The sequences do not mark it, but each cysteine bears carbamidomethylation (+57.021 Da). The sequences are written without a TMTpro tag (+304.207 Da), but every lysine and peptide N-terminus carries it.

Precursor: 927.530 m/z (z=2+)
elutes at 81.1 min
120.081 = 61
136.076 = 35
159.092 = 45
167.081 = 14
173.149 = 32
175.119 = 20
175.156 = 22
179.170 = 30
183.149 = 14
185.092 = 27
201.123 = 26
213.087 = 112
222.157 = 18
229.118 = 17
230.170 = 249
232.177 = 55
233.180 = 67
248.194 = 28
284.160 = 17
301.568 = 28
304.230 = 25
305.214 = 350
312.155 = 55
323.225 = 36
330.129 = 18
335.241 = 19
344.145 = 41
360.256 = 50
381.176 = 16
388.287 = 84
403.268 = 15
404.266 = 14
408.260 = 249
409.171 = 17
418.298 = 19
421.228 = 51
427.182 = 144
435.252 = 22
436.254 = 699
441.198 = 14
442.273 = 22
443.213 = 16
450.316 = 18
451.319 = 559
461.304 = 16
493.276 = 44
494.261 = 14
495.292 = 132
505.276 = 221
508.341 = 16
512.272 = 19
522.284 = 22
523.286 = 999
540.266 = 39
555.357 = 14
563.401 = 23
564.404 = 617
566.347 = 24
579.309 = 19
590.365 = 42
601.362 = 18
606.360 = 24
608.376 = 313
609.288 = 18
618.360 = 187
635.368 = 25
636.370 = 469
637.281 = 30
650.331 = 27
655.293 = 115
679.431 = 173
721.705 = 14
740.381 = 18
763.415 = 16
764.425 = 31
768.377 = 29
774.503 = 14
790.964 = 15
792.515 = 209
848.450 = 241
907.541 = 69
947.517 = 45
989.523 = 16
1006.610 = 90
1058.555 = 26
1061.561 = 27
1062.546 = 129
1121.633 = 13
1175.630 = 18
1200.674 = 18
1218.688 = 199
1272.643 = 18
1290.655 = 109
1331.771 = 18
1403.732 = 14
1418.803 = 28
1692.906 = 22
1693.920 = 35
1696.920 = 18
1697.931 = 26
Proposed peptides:
* MSLPDVDLDLK (confident)
Modifications: only the fixed ones
Chemical formula: C70[13C]14H142N14[15N]4O25S
Calculated mass: 1853.0465 Da
Matched intensity: 79%
Backbone bonds with an ion: 10 of 10
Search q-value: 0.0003
Taxon: Rattus norvegicus
Order not fixed by the main ion series: none
Matched peaks:
* 523.286 = b2
* 436.254 = b1
* 564.404 = y2
* 451.319 = y1
* 636.370 = b3
* 305.214 = cleaved tag
* 608.376 = a3
* 408.260 = a1
* 848.450 = b5
* 505.276 = b2-H2O
* 792.515 = y4
* 1218.688 = y8
* 618.360 = b3-H2O
* 679.431 = y3
* 427.182 = internal-PDVD
* 495.292 = a2
* 1062.546 = b7
* 655.293 = internal-PDVDLD
* 213.087 = internal-PD
* 1290.655 = b9
* 1006.610 = y6
* 907.541 = y5
* 312.155 = internal-PDV
* 947.517 = b6
* 344.145 = internal-DLD
* 540.266 = internal-PDVDL
* 1418.803 = y10
* 185.092 = internal-PD-CO
* 201.123 = internal-SL
* 1272.643 = b9-H2O
* 1331.771 = y9
* 1175.630 = b8
* 330.129 = internal-DVD
* 1200.674 = y8-H2O
* 229.118 = internal-DL
* 443.213 = internal-DVDL
* 774.503 = y4-H2O
* 1403.732 = b10
* 1121.633 = y7

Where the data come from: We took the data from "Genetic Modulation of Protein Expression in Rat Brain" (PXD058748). The sample derives from Rattus norvegicus. Enzyme: trypsin. Instrument and fragmentation method: Orbitrap Fusion, HCD.